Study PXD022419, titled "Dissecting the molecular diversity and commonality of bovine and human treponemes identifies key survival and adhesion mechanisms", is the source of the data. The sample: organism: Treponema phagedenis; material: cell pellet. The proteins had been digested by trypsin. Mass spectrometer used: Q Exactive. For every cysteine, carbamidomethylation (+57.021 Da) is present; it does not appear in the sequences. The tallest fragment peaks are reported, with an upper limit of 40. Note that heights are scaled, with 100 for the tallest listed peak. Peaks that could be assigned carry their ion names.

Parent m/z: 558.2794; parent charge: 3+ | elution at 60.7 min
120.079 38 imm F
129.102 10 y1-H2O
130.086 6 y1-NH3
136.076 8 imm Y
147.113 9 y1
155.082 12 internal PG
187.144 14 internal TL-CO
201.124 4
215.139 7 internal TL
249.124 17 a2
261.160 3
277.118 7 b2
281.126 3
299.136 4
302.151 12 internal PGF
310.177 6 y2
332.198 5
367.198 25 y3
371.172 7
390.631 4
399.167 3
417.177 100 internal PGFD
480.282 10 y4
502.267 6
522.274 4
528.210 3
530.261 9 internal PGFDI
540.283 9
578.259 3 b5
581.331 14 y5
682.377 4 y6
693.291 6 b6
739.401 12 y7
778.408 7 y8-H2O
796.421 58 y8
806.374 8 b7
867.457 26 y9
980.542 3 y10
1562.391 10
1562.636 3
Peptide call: FEPGFDIAGGTTLGYK (very strong, 99%)
Formula: C78H113N17O24
Theoretical neutral mass: 1671.8144 Da
Precursor mass error: +1.2 ppm
Bond coverage: 12 of 15
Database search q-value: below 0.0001